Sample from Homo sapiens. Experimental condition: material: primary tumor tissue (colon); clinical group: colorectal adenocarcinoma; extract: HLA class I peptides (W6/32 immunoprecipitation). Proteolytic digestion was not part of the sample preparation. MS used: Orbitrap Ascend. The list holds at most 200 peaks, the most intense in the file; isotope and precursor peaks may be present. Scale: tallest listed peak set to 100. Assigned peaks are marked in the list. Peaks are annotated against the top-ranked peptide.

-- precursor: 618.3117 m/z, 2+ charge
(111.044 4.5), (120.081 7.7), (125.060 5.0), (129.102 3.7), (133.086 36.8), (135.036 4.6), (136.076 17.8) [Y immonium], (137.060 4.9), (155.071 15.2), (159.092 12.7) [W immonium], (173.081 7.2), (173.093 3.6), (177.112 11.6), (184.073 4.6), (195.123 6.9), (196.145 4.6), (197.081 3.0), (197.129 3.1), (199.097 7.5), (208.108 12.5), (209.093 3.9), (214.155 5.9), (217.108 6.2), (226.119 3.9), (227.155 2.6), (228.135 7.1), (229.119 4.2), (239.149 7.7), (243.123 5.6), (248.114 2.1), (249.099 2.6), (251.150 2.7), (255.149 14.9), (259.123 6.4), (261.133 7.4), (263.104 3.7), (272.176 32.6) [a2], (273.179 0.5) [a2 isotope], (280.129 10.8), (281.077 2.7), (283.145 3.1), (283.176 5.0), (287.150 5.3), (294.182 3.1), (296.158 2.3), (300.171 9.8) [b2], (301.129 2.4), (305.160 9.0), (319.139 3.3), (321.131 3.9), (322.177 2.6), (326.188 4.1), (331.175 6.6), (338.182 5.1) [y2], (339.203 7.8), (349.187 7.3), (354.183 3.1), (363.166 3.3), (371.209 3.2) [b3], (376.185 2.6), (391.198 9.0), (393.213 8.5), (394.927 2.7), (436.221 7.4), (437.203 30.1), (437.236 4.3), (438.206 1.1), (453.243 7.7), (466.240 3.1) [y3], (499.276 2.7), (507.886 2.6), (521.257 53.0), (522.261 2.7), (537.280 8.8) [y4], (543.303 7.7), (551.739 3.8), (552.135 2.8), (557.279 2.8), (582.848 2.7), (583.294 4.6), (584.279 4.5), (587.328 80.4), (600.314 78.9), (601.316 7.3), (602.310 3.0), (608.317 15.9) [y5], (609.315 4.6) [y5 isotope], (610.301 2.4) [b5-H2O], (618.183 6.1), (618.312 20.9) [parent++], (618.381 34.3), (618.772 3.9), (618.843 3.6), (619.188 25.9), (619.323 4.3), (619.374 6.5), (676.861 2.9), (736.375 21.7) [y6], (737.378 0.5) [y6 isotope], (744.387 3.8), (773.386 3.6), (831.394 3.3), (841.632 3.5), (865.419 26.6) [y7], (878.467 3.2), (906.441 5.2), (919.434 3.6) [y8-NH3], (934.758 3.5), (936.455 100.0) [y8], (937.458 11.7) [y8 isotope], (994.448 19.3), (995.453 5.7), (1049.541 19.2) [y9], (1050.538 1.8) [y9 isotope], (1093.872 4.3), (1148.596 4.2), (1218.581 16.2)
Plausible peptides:
1) WLAEQAAQRY (0.99)
Formula: C56H82N16O16
Theoretical neutral mass: 1234.6095 Da
Precursor mass error: -0.5 ppm
Share of listed intensity explained: 28%
Cleavages seen: 8 of 9